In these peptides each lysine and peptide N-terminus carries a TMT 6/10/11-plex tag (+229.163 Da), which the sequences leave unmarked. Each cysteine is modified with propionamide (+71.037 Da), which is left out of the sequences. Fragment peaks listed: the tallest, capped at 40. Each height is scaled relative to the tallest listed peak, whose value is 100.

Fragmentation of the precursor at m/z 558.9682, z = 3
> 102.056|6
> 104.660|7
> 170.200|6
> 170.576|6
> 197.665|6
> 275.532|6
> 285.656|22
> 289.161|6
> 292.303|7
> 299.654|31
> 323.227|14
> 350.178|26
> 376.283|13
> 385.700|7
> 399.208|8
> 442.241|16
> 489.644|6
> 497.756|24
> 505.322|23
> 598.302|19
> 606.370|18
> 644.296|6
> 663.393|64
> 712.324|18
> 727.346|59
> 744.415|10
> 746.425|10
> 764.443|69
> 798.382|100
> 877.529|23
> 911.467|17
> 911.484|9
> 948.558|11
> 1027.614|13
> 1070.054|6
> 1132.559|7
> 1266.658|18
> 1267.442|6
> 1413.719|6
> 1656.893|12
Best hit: CGHEALTGTEK
Conf.: very high, 99%
Mods: only the fixed ones | Calculated monoisotopic mass: 1673.8813 Da | Intensity explained: 66% | Cleavages seen: 8 of 10 | Organism: Mus musculus | Termini: one end was not made by the enzyme | Order not shown by the fragments: C1-H3
Explained peaks:
> 102.056|6 "Imm-E"
> 104.660|7 "?"
> 170.200|6 "?"
> 170.576|6 "?"
> 197.665|6 "?"
> 275.532|6 "?"
> 285.656|22 "?"
> 289.161|6 "?"
> 292.303|7 "?"
> 299.654|31 "b(3)++"
> 323.227|14 "?"
> 350.178|26 "?"
> 376.283|13 "y(1)"
> 385.700|7 "?"
> 399.208|8 "?"
> 442.241|16 "?"
> 489.644|6 "?"
> 497.756|24 "b(7)-H2O++"
> 505.322|23 "y(2)"
> 598.302|19 "b(3)"
> 606.370|18 "y(3)"
> 644.296|6 "?"
> 663.393|64 "y(4)"
> 712.324|18 "?"
> 727.346|59 "b(4)"
> 744.415|10 "?"
> 746.425|10 "y(5)-H2O"
> 764.443|69 "y(5)"
> 798.382|100 "b(5)"
> 877.529|23 "y(6)"
> 911.467|17 "b(6)"
> 911.484|9 "?"
> 948.558|11 "y(7)"
> 1027.614|13 "?"
> 1070.054|6 "?"
> 1132.559|7 "?"
> 1266.658|18 "?"
> 1267.442|6 "?"
> 1413.719|6 "?"
> 1656.893|12 "?"

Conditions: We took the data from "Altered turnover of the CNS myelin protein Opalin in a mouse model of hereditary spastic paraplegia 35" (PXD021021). Sample from Mus musculus. Experimental condition: material: brain myelin; mixed conditions: wild type and FA2H knockout at 6, 13 and 17 months. Enzymatic digestion was performed using trypsin. Instrument for these spectra: LTQ Orbitrap Velos. Processing: isotope clusters collapsed and converted to charge 1; other peaks left as measured.